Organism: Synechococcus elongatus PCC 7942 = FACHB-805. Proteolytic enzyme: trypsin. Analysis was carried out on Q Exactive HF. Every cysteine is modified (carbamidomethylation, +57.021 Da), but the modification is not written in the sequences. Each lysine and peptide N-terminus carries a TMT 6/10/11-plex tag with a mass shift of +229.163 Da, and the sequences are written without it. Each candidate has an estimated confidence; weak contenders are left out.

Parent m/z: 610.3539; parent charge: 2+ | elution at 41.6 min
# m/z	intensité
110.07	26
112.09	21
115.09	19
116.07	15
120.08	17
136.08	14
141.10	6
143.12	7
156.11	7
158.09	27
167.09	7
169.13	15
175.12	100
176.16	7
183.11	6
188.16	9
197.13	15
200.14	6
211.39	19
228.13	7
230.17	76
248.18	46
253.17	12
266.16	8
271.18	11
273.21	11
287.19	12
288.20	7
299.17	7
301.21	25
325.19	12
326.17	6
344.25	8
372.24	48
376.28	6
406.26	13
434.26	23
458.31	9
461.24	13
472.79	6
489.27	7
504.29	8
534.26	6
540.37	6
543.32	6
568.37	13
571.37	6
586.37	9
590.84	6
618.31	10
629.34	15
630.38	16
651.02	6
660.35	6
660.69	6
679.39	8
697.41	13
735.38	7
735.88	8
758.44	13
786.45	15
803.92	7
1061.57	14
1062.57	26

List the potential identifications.
#1 GFPVQVTSR (0.99)

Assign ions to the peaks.
| m/z | ion |
|---|---|
| 112.09 | imm R-NH3 |
| 120.08 | imm F |
| 158.09 | y1-NH3 |
| 175.12 | y1 |
| 230.17 | cleaved tag |
| 287.19 | b1 |
| 325.19 | internal PVQ |
| 406.26 | a2 |
| 434.26 | b2 |
| 630.38 | b4 |
| 758.44 | b5 |
| 786.45 | y7 |

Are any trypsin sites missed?
No.

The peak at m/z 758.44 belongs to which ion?
That peak, m/z 758.44, is b5: the first 5 residues (GFPVQ), charge 1+.

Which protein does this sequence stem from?
Ribosome maturation factor RimP (rimP, Q31LL6), residues 99 to 107.

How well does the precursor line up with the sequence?
We calculate m/z 610.3535, so the error is +0.7 ppm.